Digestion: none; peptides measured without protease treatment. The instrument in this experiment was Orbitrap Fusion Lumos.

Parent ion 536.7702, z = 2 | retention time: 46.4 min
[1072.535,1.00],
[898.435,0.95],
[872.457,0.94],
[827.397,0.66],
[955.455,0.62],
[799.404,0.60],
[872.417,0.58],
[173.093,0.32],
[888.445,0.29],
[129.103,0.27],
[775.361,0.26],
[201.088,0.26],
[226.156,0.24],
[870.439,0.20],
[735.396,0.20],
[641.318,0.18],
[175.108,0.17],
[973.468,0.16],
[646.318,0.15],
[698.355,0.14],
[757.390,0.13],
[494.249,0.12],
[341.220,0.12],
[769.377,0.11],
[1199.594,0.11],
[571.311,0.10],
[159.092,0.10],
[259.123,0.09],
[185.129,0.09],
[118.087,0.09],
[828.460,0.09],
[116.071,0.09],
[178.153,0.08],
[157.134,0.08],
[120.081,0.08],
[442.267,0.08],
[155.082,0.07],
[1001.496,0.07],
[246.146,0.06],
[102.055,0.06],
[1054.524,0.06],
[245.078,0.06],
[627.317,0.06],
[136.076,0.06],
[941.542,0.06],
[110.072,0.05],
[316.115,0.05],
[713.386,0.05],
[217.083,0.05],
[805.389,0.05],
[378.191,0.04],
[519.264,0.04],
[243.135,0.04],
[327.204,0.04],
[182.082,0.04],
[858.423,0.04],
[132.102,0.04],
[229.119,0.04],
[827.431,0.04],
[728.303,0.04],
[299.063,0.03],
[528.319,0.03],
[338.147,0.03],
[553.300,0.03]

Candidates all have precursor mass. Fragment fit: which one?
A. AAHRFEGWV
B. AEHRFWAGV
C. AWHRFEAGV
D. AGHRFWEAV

Selected: B, AEHRFWAGV. For the b and y ions, the match counts are 4 for A, 13 for B, 8 for C and 4 for D.

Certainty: high, 99%
Labelled peaks: 102.06 [imm. E], 110.07 [imm. H], 118.09 [y1], 120.08 [imm. F], 159.09 [imm. W], 173.09 [a2], 175.11 [y2], 201.09 [b2], 246.15 [y3], 338.15 [b3], 494.25 [b4], 627.32 [int HRFW], 641.32 [b5], 735.40 [y6], 799.40 [a6], 827.40 [b6], 870.44 [a7], 872.46 [y7], 898.44 [b7], 955.46 [b8], 1001.50 [y8], 1072.54 [prec]
Another precursor seems to contribute: AEDWETPKP/2 at m/z 536.75, with 116.07 [y1], 316.12 [b3], 341.22 [y3], 442.27 [y4], 571.31 [y5], 757.39 [y6], 872.42 [y7]